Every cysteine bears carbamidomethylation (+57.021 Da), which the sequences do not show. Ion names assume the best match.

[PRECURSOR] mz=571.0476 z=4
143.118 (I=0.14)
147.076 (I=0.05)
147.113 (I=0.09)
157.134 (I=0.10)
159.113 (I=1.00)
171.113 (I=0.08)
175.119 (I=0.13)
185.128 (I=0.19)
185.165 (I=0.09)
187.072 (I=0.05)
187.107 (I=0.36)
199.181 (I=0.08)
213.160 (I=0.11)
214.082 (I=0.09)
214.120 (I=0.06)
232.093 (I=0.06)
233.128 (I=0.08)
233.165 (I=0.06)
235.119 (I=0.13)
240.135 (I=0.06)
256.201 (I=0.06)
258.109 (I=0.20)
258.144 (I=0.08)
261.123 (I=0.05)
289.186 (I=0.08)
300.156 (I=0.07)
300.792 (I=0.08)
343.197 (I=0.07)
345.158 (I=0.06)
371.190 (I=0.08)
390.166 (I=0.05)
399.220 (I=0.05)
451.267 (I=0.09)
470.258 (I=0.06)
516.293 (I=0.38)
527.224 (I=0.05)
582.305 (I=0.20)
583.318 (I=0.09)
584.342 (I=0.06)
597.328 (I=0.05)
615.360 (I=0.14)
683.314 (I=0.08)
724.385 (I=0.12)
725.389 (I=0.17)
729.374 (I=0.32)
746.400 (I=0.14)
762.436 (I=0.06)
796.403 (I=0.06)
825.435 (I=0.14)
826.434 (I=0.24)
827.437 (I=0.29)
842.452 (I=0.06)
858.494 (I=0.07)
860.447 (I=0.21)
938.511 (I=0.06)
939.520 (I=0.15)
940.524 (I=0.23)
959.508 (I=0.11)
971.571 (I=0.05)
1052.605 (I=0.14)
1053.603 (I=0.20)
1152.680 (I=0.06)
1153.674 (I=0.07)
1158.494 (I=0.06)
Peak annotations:
- 175.119: y1 +R
- 451.267: y3 +YL
- 582.305: y4 +M
- 729.374: y5 +F
- 842.452: y6 +L
- 235.119: b2 +HP
- 527.224: b4 +YE
- 683.314: b6 +VG
- 796.403: b7 +I
- 825.435: y6-17
Match: HPYEVGIKEEEKLFMYLR
Confidence: very high, 99%
Close rivals: none close
Mods: none; Elemental formula: C106H161N25O29S; Theoretical neutral mass: 2280.1613 Da; Share of listed intensity explained: 15%; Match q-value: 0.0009; Source protein: Peroxisomal bifunctional enzyme (Ehhadh, P07896); Location: 242-259; Measured neutral mass: 2280.161 Da; Order not shown by the fragments: H1-P2, Y3-E4, V5-G6, K8-K12, Y16-L17

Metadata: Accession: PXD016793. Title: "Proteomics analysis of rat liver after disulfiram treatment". Sample from Rattus norvegicus. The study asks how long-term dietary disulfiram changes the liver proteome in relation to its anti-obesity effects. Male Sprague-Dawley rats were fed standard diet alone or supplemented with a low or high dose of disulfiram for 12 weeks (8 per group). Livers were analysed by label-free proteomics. The sample: strain: Sprague-Dawley; material: liver; treatment: disulfiram; dose: 100 mg/kg body weight; medium: standard diet; time: 12 weeks. Cleavage enzyme: trypsin. Measured on Q Exactive (HCD).